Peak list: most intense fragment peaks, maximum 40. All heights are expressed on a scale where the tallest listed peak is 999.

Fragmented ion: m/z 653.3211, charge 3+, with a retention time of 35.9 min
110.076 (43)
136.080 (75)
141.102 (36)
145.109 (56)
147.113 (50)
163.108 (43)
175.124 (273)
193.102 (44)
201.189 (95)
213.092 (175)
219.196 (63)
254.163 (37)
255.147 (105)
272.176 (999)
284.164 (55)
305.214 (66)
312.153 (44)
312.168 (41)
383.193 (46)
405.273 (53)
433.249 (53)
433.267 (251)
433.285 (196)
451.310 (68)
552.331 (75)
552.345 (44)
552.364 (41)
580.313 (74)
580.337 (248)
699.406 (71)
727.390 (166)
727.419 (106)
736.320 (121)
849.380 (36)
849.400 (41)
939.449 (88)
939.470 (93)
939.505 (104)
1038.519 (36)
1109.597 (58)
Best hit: (itraq8)-QFFPDVAIGYEDPR (confident)
Chemical formula: C84[13C]7H132N21[15N]O26
Calculated mass: 1956.9888 Da
Precursor mass error: -24.2 ppm
Intensity explained: 52%
Measured neutral mass: 1956.941 Da
Order not shown by the fragments: P4-D5, V6-A7, G9-D12, P13-R14
Interpreted peaks: 272.176 y2 | 736.320 y6 | 849.400 y7 | 433.267 b1 | 580.337 b2 | 727.419 b3 | 939.470 b5 | 1109.597 b7 | 255.147 y2-NH3 | 405.273 a1 | 552.345 a2 | 699.406 a3 | 312.153 PDV internal | 383.193 PDVA internal

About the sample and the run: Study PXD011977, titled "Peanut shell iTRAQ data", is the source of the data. The origin of the sample is Arachis hypogaea. Cleavage enzyme: trypsin. Measurements were performed with TripleTOF 5600 as the instrument.